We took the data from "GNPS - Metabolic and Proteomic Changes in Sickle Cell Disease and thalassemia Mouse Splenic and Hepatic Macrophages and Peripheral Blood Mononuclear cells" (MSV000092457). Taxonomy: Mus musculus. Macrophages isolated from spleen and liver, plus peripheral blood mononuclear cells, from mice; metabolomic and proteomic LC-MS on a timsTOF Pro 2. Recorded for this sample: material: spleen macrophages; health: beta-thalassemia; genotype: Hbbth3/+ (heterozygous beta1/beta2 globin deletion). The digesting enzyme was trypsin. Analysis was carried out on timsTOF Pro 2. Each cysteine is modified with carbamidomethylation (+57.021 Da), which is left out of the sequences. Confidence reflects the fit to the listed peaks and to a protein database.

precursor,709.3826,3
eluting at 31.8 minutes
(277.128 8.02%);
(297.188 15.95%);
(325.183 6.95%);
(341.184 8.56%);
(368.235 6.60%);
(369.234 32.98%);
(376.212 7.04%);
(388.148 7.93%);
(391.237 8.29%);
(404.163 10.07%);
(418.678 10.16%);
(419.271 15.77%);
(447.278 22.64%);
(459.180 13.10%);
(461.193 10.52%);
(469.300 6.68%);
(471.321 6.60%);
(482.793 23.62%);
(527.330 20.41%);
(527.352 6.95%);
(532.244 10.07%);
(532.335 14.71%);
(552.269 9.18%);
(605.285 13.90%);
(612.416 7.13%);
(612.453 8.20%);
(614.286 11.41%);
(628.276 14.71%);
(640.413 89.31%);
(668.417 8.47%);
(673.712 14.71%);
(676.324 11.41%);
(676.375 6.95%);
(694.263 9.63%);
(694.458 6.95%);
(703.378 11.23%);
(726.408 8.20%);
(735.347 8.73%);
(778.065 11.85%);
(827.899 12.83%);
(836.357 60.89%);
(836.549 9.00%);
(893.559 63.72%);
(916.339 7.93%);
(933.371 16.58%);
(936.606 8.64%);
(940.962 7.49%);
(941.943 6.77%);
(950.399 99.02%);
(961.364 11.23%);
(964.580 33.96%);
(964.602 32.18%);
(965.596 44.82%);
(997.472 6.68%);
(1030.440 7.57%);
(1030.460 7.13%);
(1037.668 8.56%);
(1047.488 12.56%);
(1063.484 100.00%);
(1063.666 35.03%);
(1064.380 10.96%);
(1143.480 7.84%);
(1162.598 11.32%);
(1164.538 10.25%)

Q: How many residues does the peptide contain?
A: Residues: 21.

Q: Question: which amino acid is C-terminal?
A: K, lysine.

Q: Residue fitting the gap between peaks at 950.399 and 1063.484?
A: Observed difference: 113.085. Matching residue: leucine or isoleucine (L/I). Residue mass: 113.084.

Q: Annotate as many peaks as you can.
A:
605.285,y6
676.324,y7 +A
836.357,y8 +C
418.678,y8 2+
950.399,y9 +N
1063.484,y10 +I
532.244,y10 2+
527.330,b5
640.413,b6 +L
369.234,b7 2+ +P
836.549,b8 +V
893.559,b9 +G
447.278,b9 2+
964.602,b10 +A
482.793,b10 2+
1063.666,b11 +V
532.335,b11 2+
933.371,y9-NH3
735.347,y15-NH3 2+
612.416,a6
703.378,precursor-H2O 3+
388.148,internal DNTG

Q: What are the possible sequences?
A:
1) RISLGLPVGAVINCADNTGAK, probability 0.99

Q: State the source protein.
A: Large ribosomal subunit protein uL14 (Rpl23, P62830), residues 15 to 35.